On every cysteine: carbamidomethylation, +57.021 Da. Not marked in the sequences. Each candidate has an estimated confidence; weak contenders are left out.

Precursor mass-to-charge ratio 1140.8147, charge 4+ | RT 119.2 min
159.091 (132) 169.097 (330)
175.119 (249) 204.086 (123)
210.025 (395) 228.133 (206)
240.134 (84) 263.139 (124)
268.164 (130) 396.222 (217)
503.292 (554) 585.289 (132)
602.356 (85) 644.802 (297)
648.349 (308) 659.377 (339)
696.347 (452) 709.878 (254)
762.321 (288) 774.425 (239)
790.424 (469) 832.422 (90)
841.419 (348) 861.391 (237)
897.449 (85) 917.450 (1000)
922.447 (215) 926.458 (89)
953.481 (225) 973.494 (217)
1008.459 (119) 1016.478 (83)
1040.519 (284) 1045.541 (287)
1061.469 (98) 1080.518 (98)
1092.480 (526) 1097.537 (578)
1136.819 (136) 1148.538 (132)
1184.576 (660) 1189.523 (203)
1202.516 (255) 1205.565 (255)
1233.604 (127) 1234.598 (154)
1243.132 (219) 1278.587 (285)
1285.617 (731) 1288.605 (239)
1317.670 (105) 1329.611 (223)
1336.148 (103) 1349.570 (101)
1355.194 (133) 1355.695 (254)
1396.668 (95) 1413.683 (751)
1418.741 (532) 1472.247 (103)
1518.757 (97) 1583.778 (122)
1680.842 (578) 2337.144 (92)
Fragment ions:
mz,ion
175.119,y1
648.349,y5
917.450,y8
1045.541,y9
1418.741,y12
709.878,y12++
1243.132,y21++
1355.194,y23++
1472.247,y25++
762.321,b7
861.391,b8
1061.469,b10
1189.523,b11
1288.605,b12
644.802,b12++
926.458,b17++
1148.538,b21++
1278.587,b23++
1080.518,b29+++
1355.695,y23++ 13C
What it could be:
1) AEFGGYHVAEQVVMVSFHSGYIFIQ[Deamidated]TDKPLYKPGDTVLCR: toss-up, 55%
2) AEFGGYHVAEQVVMVSFHSGYIFIQTDKPLYKPGDTVLCR via the M+1 peak: long shot, 5%

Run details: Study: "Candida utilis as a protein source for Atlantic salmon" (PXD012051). Sample: Salmo salar. Sample details: material: blood plasma. The digesting enzyme was trypsin. Instrument = Q Exactive.